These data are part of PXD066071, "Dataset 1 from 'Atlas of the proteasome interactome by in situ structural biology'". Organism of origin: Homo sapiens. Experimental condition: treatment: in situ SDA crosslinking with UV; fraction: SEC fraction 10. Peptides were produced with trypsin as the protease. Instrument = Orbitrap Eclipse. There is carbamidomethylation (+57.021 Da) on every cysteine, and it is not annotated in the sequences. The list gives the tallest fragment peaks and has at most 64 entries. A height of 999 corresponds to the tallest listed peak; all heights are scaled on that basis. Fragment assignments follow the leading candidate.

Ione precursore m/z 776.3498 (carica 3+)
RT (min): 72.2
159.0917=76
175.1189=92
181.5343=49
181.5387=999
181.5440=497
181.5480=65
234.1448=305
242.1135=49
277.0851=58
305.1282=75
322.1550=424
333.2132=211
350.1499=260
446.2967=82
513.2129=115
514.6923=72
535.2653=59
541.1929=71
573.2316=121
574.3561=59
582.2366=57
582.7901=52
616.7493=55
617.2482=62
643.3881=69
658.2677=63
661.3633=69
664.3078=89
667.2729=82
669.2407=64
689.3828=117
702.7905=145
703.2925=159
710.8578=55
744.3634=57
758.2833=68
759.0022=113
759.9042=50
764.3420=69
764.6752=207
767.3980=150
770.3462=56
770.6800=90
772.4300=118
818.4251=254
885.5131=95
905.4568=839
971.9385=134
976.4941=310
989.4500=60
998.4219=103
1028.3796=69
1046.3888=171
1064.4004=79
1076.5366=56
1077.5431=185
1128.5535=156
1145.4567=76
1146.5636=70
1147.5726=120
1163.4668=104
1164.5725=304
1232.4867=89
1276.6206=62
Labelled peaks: imm W 159.0917, y2 234.1448, a2 322.1550, y3 333.2132, b2 350.1499, y4 446.2967, b3 513.2129, int(YFDD) 541.1929, y5 574.3561, y11++ 582.7901, y6 689.3828, precursor-H2O+++ 770.3462, precursor-NH3+++ 770.6800, y7 818.4251, y8 905.4568, y9 976.4941, y18++ 989.4500, b8-H2O 1046.3888, b8 1064.4004, y10 1077.5431, b9-H2O 1145.4567, y11-H2O 1146.5636, b9 1163.4668, y11 1164.5725, b10-H2O 1232.4867
ID: WYYFDDSSVSTASEDQIVSK
Confidence in the match: 0.99
Modified residues: none; Elemental formula: C104H147N23O38; Precursor error: -0.1 ppm; Explained intensity: 48%; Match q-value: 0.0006; From protein: Ubiquitin carboxyl-terminal hydrolase 15 (USP15, Q9Y4E8); Organism: Homo sapiens; Neutral mass: 2326.028 Da; Order not fixed by the main ion series: W1-Y2, F4-S8, S19-K20